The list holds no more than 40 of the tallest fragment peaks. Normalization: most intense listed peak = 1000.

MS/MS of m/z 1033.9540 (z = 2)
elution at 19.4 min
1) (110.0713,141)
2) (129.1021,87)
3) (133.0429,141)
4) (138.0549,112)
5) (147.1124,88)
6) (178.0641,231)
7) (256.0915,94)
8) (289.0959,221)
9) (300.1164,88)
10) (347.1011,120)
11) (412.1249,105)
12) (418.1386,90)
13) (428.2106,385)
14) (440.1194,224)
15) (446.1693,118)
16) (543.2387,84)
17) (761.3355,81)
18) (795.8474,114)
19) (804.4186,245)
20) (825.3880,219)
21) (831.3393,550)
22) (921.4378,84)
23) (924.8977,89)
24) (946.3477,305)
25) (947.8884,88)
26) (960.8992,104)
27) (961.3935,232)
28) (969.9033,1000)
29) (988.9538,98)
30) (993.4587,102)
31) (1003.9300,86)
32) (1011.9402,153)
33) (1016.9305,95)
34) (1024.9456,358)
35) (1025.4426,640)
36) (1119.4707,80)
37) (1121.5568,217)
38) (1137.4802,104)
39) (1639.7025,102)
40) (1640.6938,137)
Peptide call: none found

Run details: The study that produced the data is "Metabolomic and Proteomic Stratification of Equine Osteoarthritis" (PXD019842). This sample is of Equus caballus origin. The sample: material: synovial fluid; extract: ProteoMiner depleted. enzyme=trypsin. Which instrument? Q Exactive.